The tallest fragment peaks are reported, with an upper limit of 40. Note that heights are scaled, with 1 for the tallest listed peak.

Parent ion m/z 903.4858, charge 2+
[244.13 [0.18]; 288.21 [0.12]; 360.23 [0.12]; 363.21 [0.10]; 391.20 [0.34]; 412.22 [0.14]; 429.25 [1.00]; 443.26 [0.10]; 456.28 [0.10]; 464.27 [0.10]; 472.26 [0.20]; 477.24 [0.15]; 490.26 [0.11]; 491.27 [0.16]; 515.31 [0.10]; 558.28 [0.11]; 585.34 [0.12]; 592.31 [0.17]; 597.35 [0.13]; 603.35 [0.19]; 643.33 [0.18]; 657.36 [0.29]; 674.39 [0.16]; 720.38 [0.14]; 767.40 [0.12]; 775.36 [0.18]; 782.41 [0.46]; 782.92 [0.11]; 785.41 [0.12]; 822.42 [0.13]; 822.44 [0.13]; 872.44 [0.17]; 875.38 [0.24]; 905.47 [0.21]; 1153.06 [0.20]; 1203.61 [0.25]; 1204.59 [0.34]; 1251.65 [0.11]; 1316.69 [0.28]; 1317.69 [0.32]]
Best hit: TAAFVLAM[Oxidation]LSQVEPANK (confidence 0.99)
Modified residues: oxidation on M8
Chemical formula: C80H132N20O25S
Precursor error: +9.8 ppm
Matched intensity: 55%
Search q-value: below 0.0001
Taxon: Homo sapiens
Precursor neutral mass: 1804.957 Da
Order not fixed by the main ion series: T1-A3, M8-L9, P14-K17
Peak assignments: 244.13 [b3] | 360.23 [internal FVL] | 363.21 [a4] | 391.20 [b4] | 412.22 [y4-NH3] | 429.25 [y4] | 472.26 [b5-H2O] | 490.26 [b5] | 558.28 [y5] | 585.34 [b6-H2O] | 603.35 [b6] | 657.36 [y6] | 674.39 [b7] | 767.40 [y7-H2O] | 785.41 [y7] | 872.44 [y8] | 1203.61 [y11] | 1316.69 [y12] | 1317.69 [y12 isotope]

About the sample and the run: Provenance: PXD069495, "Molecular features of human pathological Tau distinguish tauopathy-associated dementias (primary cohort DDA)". Organism of origin: Homo sapiens. Protein cleavage by trypsin. Spectra from timsTOF Pro.